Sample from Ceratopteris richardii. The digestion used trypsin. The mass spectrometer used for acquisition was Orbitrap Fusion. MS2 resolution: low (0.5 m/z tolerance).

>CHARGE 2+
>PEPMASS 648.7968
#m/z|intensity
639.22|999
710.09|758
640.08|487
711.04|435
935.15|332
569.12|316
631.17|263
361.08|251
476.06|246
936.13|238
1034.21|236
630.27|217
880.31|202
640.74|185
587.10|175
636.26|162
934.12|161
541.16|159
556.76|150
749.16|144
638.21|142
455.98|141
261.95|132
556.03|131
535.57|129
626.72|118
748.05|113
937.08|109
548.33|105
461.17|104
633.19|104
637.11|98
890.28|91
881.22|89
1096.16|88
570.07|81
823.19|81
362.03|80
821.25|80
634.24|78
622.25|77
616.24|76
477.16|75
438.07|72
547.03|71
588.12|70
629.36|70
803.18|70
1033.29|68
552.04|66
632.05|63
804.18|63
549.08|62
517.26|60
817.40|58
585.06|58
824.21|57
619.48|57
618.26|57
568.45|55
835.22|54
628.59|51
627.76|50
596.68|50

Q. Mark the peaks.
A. 361.08 is y(2), 476.06 is y(3), 639.22 is y(4), 710.09 is y(5), 823.19 is y(6), 880.31 is y(7), 587.10 is b(6), 821.25 is b(8), 455.98 is b(5)-H2O, 569.12 is b(6)-H2O, 803.18 is b(8)-H2O, 362.03 is y(2) M+1, 477.16 is y(3) M+1, 570.07 is b(6)-H2O M+1, 588.12 is b(6) M+1, 640.08 is y(4) M+1, 711.04 is y(5) M+1, 881.22 is y(7) M+1

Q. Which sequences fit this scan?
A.
- EASEGIAYDWR	almost certain

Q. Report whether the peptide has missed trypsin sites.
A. Zero missed sites.

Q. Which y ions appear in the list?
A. y2, y3, y4, y5, y6 and y7.

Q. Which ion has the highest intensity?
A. That's y(4) at m/z 639.22, in other words the last 4 residues (YDWR), charge 1+.

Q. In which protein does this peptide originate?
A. Uncharacterized protein (KP509_17G083500, A0A8T2SY20), residues 236 to 246.